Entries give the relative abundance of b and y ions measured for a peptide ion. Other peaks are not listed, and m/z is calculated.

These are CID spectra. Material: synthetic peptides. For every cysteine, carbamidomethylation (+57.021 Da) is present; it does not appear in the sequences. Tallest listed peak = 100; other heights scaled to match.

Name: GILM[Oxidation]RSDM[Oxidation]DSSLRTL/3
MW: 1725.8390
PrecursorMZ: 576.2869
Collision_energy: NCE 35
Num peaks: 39
171.113 2 b2
233.150 2 y2
284.197 3 b3
294.170 1 b5++
295.187 1 y5++
337.686 1 b6++
338.703 1 y6++
389.251 7 y3
395.200 2 b7++
396.217 1 y7++
431.232 3 b4
468.717 9 b8++
469.734 8 y8++
502.335 18 y4
526.231 21 b9++
527.248 4 y9++
569.747 7 b10++
570.764 1 y10++
587.333 2 b5
589.367 27 y5
613.263 4 b11++
648.814 13 y11++
669.805 3 b12++
674.365 3 b6
676.399 13 y6
722.332 36 y12++
747.856 14 b13++
778.874 100 y13++
789.392 7 b7
791.426 12 y7
798.379 10 b14++
835.416 1 y14++
936.428 1 b8
938.461 2 y8
1051.455 1 b9
1053.488 1 y9
1138.487 1 b10
1140.520 1 y10
1225.519 1 b11

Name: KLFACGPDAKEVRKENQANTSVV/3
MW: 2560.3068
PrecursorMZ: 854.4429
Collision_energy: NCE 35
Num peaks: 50
242.186 1 b2
304.187 1 y3
339.176 2 b6++
389.255 5 b3
405.234 1 y4
445.215 2 b8++
460.292 6 b4
519.277 2 y5
545.280 1 y10++
590.314 2 y6
609.303 8 b11++
620.323 8 b5
623.331 4 y11++
658.837 5 b12++
672.865 18 y12++
677.344 4 b6
718.373 3 y7
736.888 26 b13++
774.397 16 b7
800.935 33 b14++
801.434 33 y14++
832.416 16 y8
836.952 100 y15++
865.456 6 b15++
889.424 43 b8
894.466 2 y16++
922.478 14 b16++
942.992 9 y17++
960.461 4 b9
961.458 3 y9
971.503 20 y18++
986.507 18 b17++
1022.026 31 b18++
1051.518 24 y19++
1079.047 27 b19++
1087.037 36 y20++
1088.556 12 b10
1089.553 15 y10
1129.571 12 b20++
1160.571 84 y21++
1217.113 43 y22++
1217.598 43 b11
1222.621 5 b22++
1245.655 1 y11
1316.667 1 b12
1344.723 2 y12
1472.768 1 b13
1473.766 1 y13
1601.861 1 y14
1672.898 1 y15

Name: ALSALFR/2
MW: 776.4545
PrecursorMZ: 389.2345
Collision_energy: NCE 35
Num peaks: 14
175.119 1 y1
185.128 33 b2
253.658 1 y4++
272.160 6 b3
297.174 4 y5++
322.187 7 y2
343.198 3 b4
353.716 2 y6++
435.271 9 y3
456.282 5 b5
506.309 7 y4
593.341 100 y5
603.350 1 b6
706.425 1 y6